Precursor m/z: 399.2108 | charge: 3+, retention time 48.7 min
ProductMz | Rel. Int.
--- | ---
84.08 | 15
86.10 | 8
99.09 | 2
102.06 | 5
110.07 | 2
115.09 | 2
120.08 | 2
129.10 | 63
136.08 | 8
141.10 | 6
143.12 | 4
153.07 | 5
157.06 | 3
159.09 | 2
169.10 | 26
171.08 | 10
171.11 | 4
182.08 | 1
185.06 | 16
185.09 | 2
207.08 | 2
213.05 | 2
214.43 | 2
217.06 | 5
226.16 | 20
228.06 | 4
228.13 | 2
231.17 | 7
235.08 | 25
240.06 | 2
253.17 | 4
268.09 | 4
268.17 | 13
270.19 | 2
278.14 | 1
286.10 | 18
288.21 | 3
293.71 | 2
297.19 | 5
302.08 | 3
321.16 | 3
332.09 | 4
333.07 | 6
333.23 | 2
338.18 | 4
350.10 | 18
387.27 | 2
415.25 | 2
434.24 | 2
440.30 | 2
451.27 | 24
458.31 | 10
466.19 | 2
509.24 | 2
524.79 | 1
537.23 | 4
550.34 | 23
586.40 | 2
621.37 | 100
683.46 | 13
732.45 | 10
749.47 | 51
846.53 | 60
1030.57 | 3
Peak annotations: 621.37 y5; 846.53 y7; 749.47 y6; 235.08 b2; 451.27 y3; 550.34 y4; 226.16 int PK; 286.10 b3-CH4SO; 350.10 b3; 84.08 imm. K-NH3; 171.08 b2-CH4SO; 732.45 y6-NH3; 136.08 imm. Y; 86.10 imm. L/I; 297.19 int PKA; 217.06 b2-H2O; 338.18 y2; 332.09 b3-H2O; 171.11 int AV; 143.12 int AV-CO; 1030.57 y9-H2O; 321.16 y2-NH3; 440.30 int AVLR; 434.24 y3-NH3; 270.19 int LR; 415.25 y7-NH3++; 207.08 a2; 182.08 y1; 524.79 y9++
Best hit: M(+15.99)SDPKAVLRY
Match confidence: 99%
PTMs: oxidation on M1
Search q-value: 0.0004
Source protein: Pigment epithelium-derived factor (SERPINF1, P36955)
Position in protein: 244-253
Measured neutral mass: 1194.611 Da
Stretches of unproven order: none

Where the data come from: Species of origin: Homo sapiens. Sample details: extract: MHC class I immunoprecipitated peptides. Measurement was carried out with no protease digestion. The data come from orbitrap.